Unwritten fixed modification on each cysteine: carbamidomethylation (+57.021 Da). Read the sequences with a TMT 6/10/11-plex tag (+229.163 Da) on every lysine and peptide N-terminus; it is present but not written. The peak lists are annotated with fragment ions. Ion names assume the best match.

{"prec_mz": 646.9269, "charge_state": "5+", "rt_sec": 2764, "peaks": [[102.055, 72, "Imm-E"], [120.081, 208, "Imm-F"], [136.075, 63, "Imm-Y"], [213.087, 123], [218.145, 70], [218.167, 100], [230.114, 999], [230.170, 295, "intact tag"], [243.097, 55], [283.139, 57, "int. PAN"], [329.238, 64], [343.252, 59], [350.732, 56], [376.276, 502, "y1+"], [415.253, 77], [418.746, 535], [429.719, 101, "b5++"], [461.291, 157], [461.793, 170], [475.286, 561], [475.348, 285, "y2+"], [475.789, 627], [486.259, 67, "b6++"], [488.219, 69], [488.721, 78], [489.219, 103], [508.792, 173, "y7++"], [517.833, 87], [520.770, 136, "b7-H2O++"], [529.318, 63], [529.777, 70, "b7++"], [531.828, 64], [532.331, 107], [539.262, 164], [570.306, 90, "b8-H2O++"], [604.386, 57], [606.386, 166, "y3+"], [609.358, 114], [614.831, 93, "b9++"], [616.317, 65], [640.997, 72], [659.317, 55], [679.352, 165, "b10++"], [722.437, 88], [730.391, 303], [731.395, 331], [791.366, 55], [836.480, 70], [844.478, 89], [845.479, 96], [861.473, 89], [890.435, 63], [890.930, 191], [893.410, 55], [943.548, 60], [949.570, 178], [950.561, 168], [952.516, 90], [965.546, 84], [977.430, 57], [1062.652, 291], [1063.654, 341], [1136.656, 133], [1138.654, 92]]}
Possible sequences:
#1 AYHEQLSVAEITNACFEPANQMVK and a sodium ion in place of a proton (+21.982 Da), position not fixed by the fragments, tentative

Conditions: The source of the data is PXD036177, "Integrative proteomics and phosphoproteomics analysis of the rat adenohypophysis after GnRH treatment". The analysed material came from Rattus norvegicus. Sample details: material: adenohypophysis; multiplexed conditions: negative control and GnRH (gonadorelin) treated. The digestion used trypsin. Instrument = Q Exactive HF; fragmentation = HCD.